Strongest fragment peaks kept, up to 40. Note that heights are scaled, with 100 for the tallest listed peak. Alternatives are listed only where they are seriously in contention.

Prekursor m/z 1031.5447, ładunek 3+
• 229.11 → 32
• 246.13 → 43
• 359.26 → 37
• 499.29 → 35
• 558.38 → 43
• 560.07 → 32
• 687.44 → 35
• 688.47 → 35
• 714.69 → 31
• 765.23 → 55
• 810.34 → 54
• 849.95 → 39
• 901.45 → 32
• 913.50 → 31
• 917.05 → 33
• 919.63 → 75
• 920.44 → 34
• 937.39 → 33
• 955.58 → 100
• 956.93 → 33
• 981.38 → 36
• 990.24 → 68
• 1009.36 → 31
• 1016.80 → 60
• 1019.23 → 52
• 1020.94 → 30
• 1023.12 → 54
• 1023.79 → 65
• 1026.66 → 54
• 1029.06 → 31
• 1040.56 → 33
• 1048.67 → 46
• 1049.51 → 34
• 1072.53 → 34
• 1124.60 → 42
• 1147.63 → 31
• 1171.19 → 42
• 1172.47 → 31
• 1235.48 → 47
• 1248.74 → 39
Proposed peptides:
1. ALMDLSVAEHLPLGNGILTVETMEQALAR | good
Calculated monoisotopic mass: 3091.6046 Da
Error: +2.5 ppm
Explained intensity: 33%
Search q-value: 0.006
Source protein: 6,7-dimethyl-8-ribityllumazine synthase (ribH, A9VYV8)
Neutral mass: 3091.612 Da
Residues whose order the peaks leave open: A1-L11, P12-G16, T22-M23, Q25-A26, A28-R29
Matched peaks: y2 = 246.13, y3 = 359.26, y5 = 558.38, y6 = 687.44, y8 = 919.63, y9 = 1048.67, y10 = 1147.63, y11 = 1248.74, y18++ = 956.93, b16++ = 810.34, b20++ = 1023.12, y8 13C = 920.44, y9 13C = 1049.51

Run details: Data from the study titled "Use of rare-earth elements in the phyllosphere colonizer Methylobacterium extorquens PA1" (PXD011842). Organism(s): Methylorubrum extorquens PA1. The sample: strain: PA1; material: bacterial cells. Proteins were subjected to digestion with trypsin. The measurements used Orbitrap Fusion as the mass spectrometer and HCD for fragmentation. Fragment m/z values are accurate only to about 0.5.